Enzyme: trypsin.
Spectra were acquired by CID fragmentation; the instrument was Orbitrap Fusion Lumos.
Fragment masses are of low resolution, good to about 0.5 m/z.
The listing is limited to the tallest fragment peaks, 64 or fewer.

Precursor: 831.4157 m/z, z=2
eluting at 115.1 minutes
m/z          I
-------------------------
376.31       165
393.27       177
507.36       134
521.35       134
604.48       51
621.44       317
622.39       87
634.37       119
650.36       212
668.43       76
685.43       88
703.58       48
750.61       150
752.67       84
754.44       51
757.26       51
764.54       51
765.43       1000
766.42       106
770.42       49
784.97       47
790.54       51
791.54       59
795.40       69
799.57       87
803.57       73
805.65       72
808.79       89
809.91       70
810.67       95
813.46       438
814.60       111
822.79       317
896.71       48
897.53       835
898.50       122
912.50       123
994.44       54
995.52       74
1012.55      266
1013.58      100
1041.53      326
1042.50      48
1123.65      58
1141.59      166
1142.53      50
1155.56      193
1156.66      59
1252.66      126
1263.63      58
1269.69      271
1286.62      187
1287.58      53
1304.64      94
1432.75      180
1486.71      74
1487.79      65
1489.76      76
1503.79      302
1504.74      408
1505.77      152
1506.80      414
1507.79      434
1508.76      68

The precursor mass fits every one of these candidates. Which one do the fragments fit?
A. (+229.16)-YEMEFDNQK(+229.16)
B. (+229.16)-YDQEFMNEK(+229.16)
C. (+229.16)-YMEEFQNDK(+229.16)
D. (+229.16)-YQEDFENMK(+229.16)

(+229.16)-YQEDFENMK(+229.16) (D).

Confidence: high, 99%
Labelled peaks: y1 at 376.31 | b1 at 393.27 | y2 at 507.36 | b2 at 521.35 | y3-NH3 at 604.48 | y3 at 621.44 | b3 at 650.36 | y4 at 750.61 | b4 at 765.43 | b4 isotope at 766.42 | parent-H2O^2+ at 822.79 | y5 at 897.53 | y5 isotope at 898.50 | b5 at 912.50 | y6-NH3 at 995.52 | y6 at 1012.55 | y6 isotope at 1013.58 | b6 at 1041.53 | b6 isotope at 1042.50 | y7-H2O at 1123.65 | y7 at 1141.59 | y7 isotope at 1142.53 | b7 at 1155.56 | b7 isotope at 1156.66 | y8-NH3 at 1252.66 | y8 at 1269.69 | b8 at 1286.62 | b8 isotope at 1287.58